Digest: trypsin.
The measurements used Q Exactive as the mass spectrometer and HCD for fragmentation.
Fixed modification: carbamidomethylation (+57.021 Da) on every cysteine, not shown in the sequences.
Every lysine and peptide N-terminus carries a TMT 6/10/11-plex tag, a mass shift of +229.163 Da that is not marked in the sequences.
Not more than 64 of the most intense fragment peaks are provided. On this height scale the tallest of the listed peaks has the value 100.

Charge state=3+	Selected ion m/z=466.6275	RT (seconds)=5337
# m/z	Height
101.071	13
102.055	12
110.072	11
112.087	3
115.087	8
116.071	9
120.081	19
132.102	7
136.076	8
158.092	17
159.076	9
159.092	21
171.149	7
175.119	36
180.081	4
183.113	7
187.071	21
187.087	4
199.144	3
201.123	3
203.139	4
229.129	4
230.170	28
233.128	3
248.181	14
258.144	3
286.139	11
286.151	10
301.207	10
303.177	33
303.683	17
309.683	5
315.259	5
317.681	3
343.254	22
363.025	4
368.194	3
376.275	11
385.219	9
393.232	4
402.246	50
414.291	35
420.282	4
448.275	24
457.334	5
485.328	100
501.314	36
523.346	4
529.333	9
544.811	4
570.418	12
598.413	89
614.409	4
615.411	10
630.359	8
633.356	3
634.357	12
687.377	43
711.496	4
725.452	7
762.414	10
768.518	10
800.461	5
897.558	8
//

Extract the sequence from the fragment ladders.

The precursor ion (m/z 466.6275, charge 3+) has a neutral mass of 1396.861 Da.

With water plus a proton (19.018) as the starting point, the y ladder from the C-terminus reads:
y1 175.119: +156.101 = R
y ion 303.177: +128.058 = a gap (could be Q, or A + G, in either order)
y ion 402.246: +99.069 = V
y ion 501.314: +99.068 = V
y ion 630.359: +129.045 = E
y ion 687.377: +57.018 = G
y ion 800.461: +113.084 = L/I
Taking the last y ion from MH+ leaves 597.41 = a gap, not read here

b series, read from the N-terminus, starting from a proton (1.007):
b1 343.254: +342.247 = L/I with the terminal +229.16
b2 414.291: +71.037 = A
b3 485.328: +71.037 = A
b4 598.413: +113.085 = L/I
b5 711.496: +113.083 = L/I
b6 768.518: +57.022 = G
b7 897.558: +129.040 = E

Reading, N- to C-terminus: LAALLGEVV[gap 128.058]R (unresolved stretches are given as masses). Any L could be I.

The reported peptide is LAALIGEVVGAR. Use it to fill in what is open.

128.058 Da is GA, whose residues add up to 128.059.
Its calculated mass is 1396.860 Da, and the precursor gives 1396.861.

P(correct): 99%
Assigned peaks:
485.328	b3
598.413	b4
402.246	y4
687.377	y7
175.119	y1
501.314	y5
414.291	b2
303.177	y3
230.170	tag ion
448.275	y9-H2O^2+
343.254	b1
187.071	internal-GE
158.092	y1-NH3
102.055	immonium E
570.418	a4
286.139	internal-GEV
768.518	b6
286.151	y3-NH3
385.219	y4-NH3
159.076	internal-GE-CO
630.359	y6
897.558	b7
171.149	internal-VV-CO
457.334	a3
800.461	y8
315.259	a1
229.129	y2-NH3
711.496	b5
199.144	internal-VV
112.087	immonium R-NH3